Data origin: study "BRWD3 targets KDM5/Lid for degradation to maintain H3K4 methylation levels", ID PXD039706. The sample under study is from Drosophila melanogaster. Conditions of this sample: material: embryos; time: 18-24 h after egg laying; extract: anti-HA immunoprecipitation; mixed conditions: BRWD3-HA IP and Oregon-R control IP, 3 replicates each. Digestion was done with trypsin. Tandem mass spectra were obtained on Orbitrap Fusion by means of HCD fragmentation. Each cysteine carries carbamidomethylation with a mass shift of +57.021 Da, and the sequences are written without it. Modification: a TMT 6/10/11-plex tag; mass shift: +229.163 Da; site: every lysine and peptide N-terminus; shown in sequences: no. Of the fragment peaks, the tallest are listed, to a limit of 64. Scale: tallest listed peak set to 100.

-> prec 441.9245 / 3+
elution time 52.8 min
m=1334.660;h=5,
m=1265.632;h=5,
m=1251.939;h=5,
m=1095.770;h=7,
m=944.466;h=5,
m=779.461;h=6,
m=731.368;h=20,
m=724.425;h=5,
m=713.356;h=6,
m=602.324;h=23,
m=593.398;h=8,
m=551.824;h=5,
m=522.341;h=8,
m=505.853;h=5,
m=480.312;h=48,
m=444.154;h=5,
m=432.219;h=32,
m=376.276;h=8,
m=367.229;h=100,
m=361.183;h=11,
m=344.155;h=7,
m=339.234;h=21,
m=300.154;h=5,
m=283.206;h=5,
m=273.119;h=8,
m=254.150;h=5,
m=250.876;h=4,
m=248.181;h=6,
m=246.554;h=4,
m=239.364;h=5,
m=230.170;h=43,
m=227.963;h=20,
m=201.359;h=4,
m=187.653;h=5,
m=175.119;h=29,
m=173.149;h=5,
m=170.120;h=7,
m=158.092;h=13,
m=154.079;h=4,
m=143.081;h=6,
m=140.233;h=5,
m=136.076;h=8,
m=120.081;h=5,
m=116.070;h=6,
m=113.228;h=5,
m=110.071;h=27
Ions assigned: b1 = 367.229; b2 = 480.312; tag ion = 230.170; y4 = 432.219; y1 = 175.119; immonium H = 110.071; y6 = 602.324; a1 = 339.234; y7 = 731.368; y1-NH3 = 158.092; y3 = 361.183; b3 = 593.398; y2-NH3 = 273.119; y3-NH3 = 344.155; b5 = 779.461; y7-H2O = 713.356; internal-AA = 143.081; internal-LEG = 300.154
What it could be:
* HILEGIAADR (0.99)
Modified residues: only the fixed ones | Chemical formula: C55[13C]4H99N16[15N]O17 | Monoisotopic mass: 1322.7509 Da | Matched intensity: 71% | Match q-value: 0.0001 | Residues the ladder does not order: A8-D9